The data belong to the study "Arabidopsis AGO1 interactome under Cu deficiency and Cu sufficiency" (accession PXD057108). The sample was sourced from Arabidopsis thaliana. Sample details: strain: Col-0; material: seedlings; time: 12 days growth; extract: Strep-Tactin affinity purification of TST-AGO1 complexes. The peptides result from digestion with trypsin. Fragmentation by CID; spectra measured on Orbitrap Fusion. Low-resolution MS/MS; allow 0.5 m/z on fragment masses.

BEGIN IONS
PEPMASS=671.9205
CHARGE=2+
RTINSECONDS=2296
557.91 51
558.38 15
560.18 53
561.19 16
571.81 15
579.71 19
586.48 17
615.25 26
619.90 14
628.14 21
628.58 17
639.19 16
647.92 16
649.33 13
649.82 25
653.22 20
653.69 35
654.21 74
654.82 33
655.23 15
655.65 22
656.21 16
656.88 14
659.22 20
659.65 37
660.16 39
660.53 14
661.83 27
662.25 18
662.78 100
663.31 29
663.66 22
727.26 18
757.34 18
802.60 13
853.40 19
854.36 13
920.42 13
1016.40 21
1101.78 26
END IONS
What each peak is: 586.48 -> y5, 802.60 -> y7 +TD, 1101.78 -> y10 +ADL, 757.34 -> b7, 662.78 -> p-H2O 2+
Peptide: LKADLTDKLVVK
Reliability: very likely
Mods: none
Molecular formula: C61H111N15O18
Monoisotopic mass: 1341.8232 Da
Mass error: +2.5 ppm
Bond coverage: 3 of 11
Order not fixed by the main ion series: L1-K2, A3-L5, T6-D7, K8-K12